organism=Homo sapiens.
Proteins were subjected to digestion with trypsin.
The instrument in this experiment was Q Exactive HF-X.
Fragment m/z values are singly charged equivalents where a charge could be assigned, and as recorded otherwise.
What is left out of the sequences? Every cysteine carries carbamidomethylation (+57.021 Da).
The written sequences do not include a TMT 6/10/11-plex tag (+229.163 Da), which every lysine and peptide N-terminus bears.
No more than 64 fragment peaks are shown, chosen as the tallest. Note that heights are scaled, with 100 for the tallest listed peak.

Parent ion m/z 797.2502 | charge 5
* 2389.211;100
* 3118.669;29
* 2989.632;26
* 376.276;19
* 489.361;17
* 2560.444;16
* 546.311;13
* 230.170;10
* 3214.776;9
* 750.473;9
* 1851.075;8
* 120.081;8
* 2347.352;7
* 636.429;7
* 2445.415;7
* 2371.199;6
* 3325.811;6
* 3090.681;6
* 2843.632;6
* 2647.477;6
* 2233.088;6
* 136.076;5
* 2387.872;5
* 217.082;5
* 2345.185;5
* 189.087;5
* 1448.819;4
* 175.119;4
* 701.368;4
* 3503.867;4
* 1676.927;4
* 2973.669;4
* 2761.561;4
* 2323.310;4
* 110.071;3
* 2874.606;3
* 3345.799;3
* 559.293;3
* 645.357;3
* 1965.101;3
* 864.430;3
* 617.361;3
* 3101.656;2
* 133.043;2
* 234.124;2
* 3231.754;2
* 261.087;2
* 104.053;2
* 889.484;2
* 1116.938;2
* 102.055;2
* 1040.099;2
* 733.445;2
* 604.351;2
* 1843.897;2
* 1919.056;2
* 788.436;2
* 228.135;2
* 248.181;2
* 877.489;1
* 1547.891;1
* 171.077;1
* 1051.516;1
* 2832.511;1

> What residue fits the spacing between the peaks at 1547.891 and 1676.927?
The spacing comes out at 129.036. That corresponds to glutamate (E), residue mass 129.043.

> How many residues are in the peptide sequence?
It contains 27 residues.

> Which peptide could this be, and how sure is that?
DVDAAYLNKVELEAKVDSLNDEINFLK
Conf.: 99%

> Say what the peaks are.
376.276 = y1, 489.361 = y2, 230.170 = tag ion, 3214.776 = b23-H2O, 750.473 = y4, 120.081 = immonium F, 2347.352 = b15, 636.429 = y3, 136.076 = immonium Y, 1448.819 = b9, 701.368 = b5, 1676.927 = b11, 2761.561 = b19, 559.293 = b3, 864.430 = b6, 3101.656 = b22-H2O, 102.055 = immonium E, 733.445 = y4-NH3, 1919.056 = b13, 1547.891 = b10

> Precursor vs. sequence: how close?
Calculated m/z: 797.2497; error: +0.6 ppm.

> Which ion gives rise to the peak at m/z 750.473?
You are looking at y4 at m/z 750.473, which corresponds to the last 4 residues (NFLK), charge 1+.

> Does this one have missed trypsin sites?
The enzyme failed to cut after K9 and K15, giving a count of 2.

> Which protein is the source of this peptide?
Keratin, type II cytoskeletal 4 (KRT4, P19013), residues 247 to 273.